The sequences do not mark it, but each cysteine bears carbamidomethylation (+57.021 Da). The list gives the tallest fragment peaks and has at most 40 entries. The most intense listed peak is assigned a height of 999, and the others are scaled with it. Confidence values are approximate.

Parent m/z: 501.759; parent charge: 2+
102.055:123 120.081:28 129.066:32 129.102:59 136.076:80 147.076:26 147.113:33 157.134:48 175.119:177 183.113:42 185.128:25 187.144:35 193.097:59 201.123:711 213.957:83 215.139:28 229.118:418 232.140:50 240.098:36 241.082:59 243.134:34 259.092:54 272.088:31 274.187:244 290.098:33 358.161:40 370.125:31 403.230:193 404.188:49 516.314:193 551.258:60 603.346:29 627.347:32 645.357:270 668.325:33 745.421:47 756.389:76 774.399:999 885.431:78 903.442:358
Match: VEEEIEVR
Probability correct: 99%
Other candidates: nothing close
Mods: none
Elemental formula: C42H71N11O17
Theoretical neutral mass: 1001.5029 Da
Bond coverage: 7 of 7
Observed mass: 1001.503 Da
Ion assignments:
ion	m/z
E immonium	102.06
y1	175.12
a2	201.12
int(EI-CO)	215.14
b2	229.12
int(EE-H2O)	241.08
int(EI)	243.13
int(EE)	259.09
y2	274.19
b3	358.16
y3	403.23
y4	516.31
y5-H2O	627.35
y5	645.36
y6-H2O	756.39
y6	774.40
y7-H2O	885.43
y7	903.44

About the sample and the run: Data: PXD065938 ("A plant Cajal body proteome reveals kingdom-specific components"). This sample is of Nicotiana benthamiana origin. Experimental condition: material: leaf; extract: streptavidin-enriched biotinylated proteins; treatment: biotin labelling; method: Q Exactive HF, top7; pooled peak list. For digestion, trypsin was used. Fragment m/z values are singly charged equivalents where a charge could be assigned, and as recorded otherwise.